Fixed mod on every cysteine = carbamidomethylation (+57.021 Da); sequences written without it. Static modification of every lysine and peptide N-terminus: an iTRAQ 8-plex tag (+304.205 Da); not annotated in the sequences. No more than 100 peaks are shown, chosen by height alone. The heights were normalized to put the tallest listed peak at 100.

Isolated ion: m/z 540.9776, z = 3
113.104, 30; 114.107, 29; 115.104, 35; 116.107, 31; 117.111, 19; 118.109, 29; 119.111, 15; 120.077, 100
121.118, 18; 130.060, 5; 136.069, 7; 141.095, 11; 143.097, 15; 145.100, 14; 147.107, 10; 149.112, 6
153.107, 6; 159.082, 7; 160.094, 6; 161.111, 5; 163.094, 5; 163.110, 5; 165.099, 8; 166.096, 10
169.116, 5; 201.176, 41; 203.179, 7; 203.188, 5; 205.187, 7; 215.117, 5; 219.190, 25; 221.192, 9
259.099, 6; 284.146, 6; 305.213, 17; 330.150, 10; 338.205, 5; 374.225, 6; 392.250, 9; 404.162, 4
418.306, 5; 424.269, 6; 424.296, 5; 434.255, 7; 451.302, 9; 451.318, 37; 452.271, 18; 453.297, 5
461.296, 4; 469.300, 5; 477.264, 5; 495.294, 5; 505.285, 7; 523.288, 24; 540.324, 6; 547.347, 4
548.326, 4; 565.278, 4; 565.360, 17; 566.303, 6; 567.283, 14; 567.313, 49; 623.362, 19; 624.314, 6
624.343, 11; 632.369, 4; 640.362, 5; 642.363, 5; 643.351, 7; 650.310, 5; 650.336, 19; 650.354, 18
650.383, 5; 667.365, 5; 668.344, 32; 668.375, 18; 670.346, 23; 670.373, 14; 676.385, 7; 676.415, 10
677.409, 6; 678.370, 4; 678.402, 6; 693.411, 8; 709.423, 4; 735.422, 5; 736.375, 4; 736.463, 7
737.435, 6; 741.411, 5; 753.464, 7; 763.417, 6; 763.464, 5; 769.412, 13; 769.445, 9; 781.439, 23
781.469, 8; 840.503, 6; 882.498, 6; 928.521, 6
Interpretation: FDTLFQNK, 0.99
Molecular formula: C61[13C]14H117N17[15N]2O20 | Theoretical neutral mass: 1619.9133 Da | Share of listed intensity explained: 37% | Observed mass: 1619.911 Da | Stretches of unproven order: F1-D2
Marked peaks:
- tag reporter, 113.104
- tag reporter, 114.107
- tag reporter, 115.104
- tag reporter, 116.107
- tag reporter, 117.111
- tag reporter, 118.109
- tag reporter, 119.111
- tag reporter, 121.118
- intact tag, 305.213
- y1, 451.318
- y2-18, 547.347
- y2-17, 548.326
- y2, 565.360
- b2, 567.313
- a3, 640.362
- b3-18, 650.354
- b3, 668.344
- y3-17, 676.385
- y3, 693.411
- b4-18, 763.417
- b4, 781.439
- y4, 840.503
- b5, 928.521

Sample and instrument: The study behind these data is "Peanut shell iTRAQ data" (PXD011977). Sample origin: Arachis hypogaea. Sample details: run type: fraction series; material: shell; extract: high-pH reversed-phase peptide fraction; itraq channels: mixed treatment conditions. Digest: trypsin. Instrument for these spectra: TripleTOF 5600.